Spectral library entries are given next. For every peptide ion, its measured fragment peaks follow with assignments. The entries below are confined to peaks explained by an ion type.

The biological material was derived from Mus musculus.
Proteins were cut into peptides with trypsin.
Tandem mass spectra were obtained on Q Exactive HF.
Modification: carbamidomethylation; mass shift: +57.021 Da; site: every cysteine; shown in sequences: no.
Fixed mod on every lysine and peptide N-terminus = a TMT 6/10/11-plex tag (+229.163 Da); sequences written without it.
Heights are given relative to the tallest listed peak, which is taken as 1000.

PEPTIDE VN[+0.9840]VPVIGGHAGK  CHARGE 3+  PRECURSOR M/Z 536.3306
110.072 | 976 [imm. H]
143.118 | 13 [IG-CO internal]
167.093 | 101 [GH-CO internal]
169.134 | 58 [VP-CO internal]
171.113 | 17 [IG internal]
181.109 | 52 [HA-CO internal]
195.088 | 85 [GH internal]
197.129 | 58 [VP internal]
209.103 | 77 [HA internal]
230.171 | 597 [tag ion]
252.109 | 101 [GGH internal]
266.125 | 18 [GHA internal]
301.245 | 75 [a1]
321.201 | 106 [y4²⁺]
323.147 | 41 [GGHA internal]
329.239 | 88 [b1]
376.276 | 186 [y1]
433.298 | 514 [y2]
444.266 | 1000 [b2]
504.335 | 703 [y3]
515.341 | 160 [a3]
543.335 | 950 [b3]
640.388 | 233 [b4]
698.419 | 65 [y5]
711.462 | 131 [a5]
739.457 | 345 [b5]
755.437 | 184 [y6]
852.539 | 47 [b6]
868.524 | 63 [y7]
909.560 | 56 [b7]
966.587 | 90 [b8]
Confidence: 0.99

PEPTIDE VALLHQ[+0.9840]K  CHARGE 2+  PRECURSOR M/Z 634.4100
110.072 | 162 [imm. H]
223.156 | 10 [LH-CO internal]
230.171 | 1000 [tag ion]
239.114 | 16 [HQ[+0.9840]-CO internal]
251.151 | 18 [LH internal]
267.110 | 39 [HQ[+0.9840] internal]
301.244 | 124 [a1]
329.239 | 170 [b1]
372.281 | 41 [a2]
376.276 | 301 [y1]
380.193 | 10 [LHQ[+0.9840] internal]
400.277 | 272 [b2]
485.367 | 50 [a3]
487.309 | 31 [y2-H2O]
505.319 | 199 [y2]
513.361 | 299 [b3]
598.450 | 26 [a4]
626.445 | 148 [b4]
642.379 | 188 [y3]
735.510 | 25 [a5]
755.465 | 85 [y4]
763.505 | 33 [b5]
868.547 | 28 [y5]
892.550 | 26 [b6]
939.584 | 63 [y6]
Confidence: 0.99

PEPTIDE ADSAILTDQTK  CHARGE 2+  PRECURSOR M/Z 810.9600
101.072 | 15 [imm. Q]
215.139 | 14 [LT internal]
230.114 | 20 [QT internal]
230.171 | 1000 [tag ion]
273.213 | 119 [a1]
301.208 | 145 [b1]
345.140 | 18 [TDQ internal]
376.276 | 259 [y1]
416.235 | 305 [b2]
475.273 | 29 [a3]
477.323 | 96 [y2]
503.267 | 179 [b3]
546.309 | 136 [a4]
574.304 | 403 [b4]
588.356 | 58 [y3-NH3]
605.383 | 252 [y3]
687.389 | 305 [b5]
720.409 | 70 [y4]
800.473 | 102 [b6]
821.457 | 106 [y5]
901.517 | 48 [b7]
917.510 | 13 [y6-NH3]
934.541 | 77 [y6]
1016.550 | 136 [b8]
1047.623 | 19 [y7]
1205.695 | 28 [y9]
1320.726 | 28 [y10]
Confidence: 0.90

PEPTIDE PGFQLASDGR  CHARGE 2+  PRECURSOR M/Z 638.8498
101.072 | 64 [imm. Q]
112.088 | 78 [imm. R-NH3]
120.081 | 86 [imm. F]
158.093 | 148 [y1-NH3]
175.119 | 182 [y1]
215.114 | 108 [y2-NH3]
230.171 | 1000 [tag ion]
232.141 | 914 [y2]
260.088 | 13 [SDG internal]
330.141 | 34 [y3-NH3]
333.156 | 15 [GFQ internal]
347.167 | 14 [y3]
356.249 | 17 [a2]
384.245 | 125 [b2]
417.172 | 13 [y4-NH3]
434.201 | 18 [y4]
503.319 | 106 [a3]
505.238 | 35 [y5]
531.314 | 149 [b3]
618.321 | 50 [y6]
631.376 | 75 [a4]
659.373 | 293 [b4]
729.352 | 14 [y7-NH3]
744.465 | 58 [a5]
772.457 | 116 [b5]
843.493 | 52 [b6]
893.450 | 36 [y8]
930.521 | 14 [b7]
950.467 | 43 [y9]
1045.554 | 94 [b8]
Confidence: 0.99

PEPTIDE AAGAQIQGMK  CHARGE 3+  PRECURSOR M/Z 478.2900
101.072 | 290 [imm. Q]
104.053 | 71 [imm. M]
200.103 | 15 [AQ internal]
230.171 | 860 [tag ion]
242.150 | 38 [QI internal]
254.163 | 16 [y2²⁺]
273.213 | 99 [a1]
301.208 | 173 [b1]
344.252 | 57 [a2]
359.251 | 16 [y1-NH3]
372.245 | 218 [b2]
376.276 | 717 [y1]
401.272 | 19 [a3]
429.267 | 849 [b3]
472.309 | 356 [a4]
500.304 | 1000 [b4]
507.318 | 175 [y2]
564.339 | 690 [y3]
600.368 | 314 [a5]
628.363 | 939 [b5]
674.387 | 48 [y4-H2O]
675.372 | 185 [y4-NH3]
692.398 | 169 [y4]
741.447 | 56 [b6]
805.484 | 19 [y5]
851.495 | 37 [b7-H2O]
Confidence: 0.90

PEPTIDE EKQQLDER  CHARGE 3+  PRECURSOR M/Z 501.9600
101.072 | 64 [imm. Q]
102.056 | 40 [imm. E]
112.087 | 86 [imm. R-NH3]
157.109 | 14 [y1-H2O]
158.093 | 114 [y1-NH3]
175.119 | 574 [y1]
230.171 | 433 [tag ion]
245.077 | 14 [DE internal]
286.151 | 76 [y2-H2O]
287.136 | 111 [y2-NH3]
304.162 | 1000 [y2]
331.218 | 60 [a1]
358.740 | 77 [b2²⁺]
359.214 | 82 [b1]
419.190 | 13 [y3]
422.769 | 126 [b3²⁺]
486.799 | 139 [b4²⁺]
532.272 | 13 [y4]
543.343 | 41 [b5²⁺]
600.856 | 149 [b6²⁺]
643.302 | 10 [y5-NH3]
660.335 | 12 [y5]
771.367 | 11 [y6-NH3]
Confidence: 0.99